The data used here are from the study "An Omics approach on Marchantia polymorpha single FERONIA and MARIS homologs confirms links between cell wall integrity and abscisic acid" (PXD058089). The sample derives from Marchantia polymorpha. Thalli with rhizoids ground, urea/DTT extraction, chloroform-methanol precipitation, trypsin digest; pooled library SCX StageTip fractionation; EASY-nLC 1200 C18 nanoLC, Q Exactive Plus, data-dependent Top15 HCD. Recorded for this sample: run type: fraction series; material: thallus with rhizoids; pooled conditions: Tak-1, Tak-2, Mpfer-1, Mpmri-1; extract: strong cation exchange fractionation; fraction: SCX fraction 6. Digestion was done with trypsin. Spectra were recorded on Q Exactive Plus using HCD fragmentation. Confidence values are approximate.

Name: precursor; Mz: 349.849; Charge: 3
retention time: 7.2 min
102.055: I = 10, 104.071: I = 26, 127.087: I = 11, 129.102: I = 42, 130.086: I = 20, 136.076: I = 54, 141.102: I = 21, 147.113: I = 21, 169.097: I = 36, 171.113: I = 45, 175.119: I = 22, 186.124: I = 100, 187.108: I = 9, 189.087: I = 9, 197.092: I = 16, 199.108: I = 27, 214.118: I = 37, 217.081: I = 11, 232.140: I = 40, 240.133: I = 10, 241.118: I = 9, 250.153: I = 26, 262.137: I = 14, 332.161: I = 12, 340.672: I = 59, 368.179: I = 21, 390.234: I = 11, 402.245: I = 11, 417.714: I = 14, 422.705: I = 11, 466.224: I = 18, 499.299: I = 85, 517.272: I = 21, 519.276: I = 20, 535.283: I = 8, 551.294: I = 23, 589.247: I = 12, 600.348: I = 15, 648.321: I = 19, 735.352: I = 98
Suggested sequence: VNVSEEKDK
Certainty: secure, 99%
Formula: C43H74N12O18; Calculated monoisotopic mass: 1046.5244 Da; Matched intensity: 44%; Bonds covered: 7 of 8; Neutral mass: 1046.525 Da; Order not shown by the fragments: V1-N2
What each peak is: 147.11 [y1+], 262.14 [y2+], 390.23 [y3+], 519.28 [y4+], 648.32 [y5+], 735.35 [y6+], 368.18 [y6++], 417.71 [y7++], 214.12 [b2+], 129.10 [y1-H2O+], 130.09 [y1-NH3+], 187.11 [y3-NH3++], 466.22 [y8-NH3++], 197.09 [b2-NH3+], 186.12 [a2+], 102.06 [imm. E]